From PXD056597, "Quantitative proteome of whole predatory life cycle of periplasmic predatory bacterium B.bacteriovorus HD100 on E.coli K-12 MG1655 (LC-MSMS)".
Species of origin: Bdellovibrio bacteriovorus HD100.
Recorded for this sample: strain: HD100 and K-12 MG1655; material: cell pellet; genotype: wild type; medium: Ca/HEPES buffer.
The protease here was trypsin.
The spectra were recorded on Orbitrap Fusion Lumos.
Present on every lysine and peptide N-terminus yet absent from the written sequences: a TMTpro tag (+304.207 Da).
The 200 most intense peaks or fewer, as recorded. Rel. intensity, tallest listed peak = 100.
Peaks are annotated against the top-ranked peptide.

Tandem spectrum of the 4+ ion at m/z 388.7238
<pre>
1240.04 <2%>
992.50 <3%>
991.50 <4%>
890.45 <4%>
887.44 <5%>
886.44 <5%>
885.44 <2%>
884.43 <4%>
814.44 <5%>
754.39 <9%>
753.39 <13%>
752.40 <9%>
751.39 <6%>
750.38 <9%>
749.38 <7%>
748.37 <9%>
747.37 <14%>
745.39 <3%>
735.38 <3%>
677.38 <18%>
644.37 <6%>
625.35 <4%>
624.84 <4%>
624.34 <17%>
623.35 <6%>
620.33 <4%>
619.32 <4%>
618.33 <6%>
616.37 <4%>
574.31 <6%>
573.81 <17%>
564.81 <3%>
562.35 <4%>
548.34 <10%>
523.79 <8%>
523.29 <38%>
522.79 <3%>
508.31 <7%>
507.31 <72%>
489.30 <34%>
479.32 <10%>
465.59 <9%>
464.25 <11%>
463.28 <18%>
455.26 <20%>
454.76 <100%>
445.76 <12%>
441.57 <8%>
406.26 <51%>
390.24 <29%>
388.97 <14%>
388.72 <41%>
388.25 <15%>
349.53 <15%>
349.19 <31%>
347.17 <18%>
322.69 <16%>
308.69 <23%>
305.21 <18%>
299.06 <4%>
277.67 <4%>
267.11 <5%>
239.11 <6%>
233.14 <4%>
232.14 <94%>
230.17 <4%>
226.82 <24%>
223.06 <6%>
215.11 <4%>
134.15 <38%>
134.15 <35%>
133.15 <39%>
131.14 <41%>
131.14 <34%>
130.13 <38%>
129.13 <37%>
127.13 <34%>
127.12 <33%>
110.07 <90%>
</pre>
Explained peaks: 232.14 y2, 347.17 y3, 454.76 y5²⁺, 523.29 y6²⁺, 349.19 y6³⁺, 573.81 y7²⁺, 406.26 b1, 507.31 b2, 644.37 b3, 322.69 b3²⁺, 215.11 y2-NH3, 445.76 y5-H2O²⁺, 564.81 y7-H2O²⁺, 489.30 b2-H2O, 479.32 a2, 616.37 a3, 388.72 prec⁴⁺, 239.11 int(TH), 267.11 int(HE), 548.34 int(KD), 562.35 int(EK), 677.38 int(EKD), 814.44 int(HEKD), 110.07 Imm-H, 305.21 cleaved tag, 127.12 reporter ion, 127.13 reporter ion, 129.13 reporter ion, 130.13 reporter ion, 131.14 reporter ion, 131.14 reporter ion, 133.15 reporter ion, 134.15 reporter ion, 134.15 reporter ion, 233.14 y2 isotope, 349.53 y6³⁺ isotope, 388.97 prec⁴⁺ isotope, 455.26 y5²⁺ isotope, 508.31 b2 isotope, 523.79 y6²⁺ isotope, 574.31 y7²⁺ isotope
Sequence: TTHEKDGR
Confidence: 0.98
Calculated monoisotopic mass: 1550.8662 Da
Matched intensity: 78%
From protein: Transcriptional regulator, MarR family (Bd0646, Q6MQ39)
Position in protein: 115-122
Protein's organism: Bdellovibrio bacteriovorus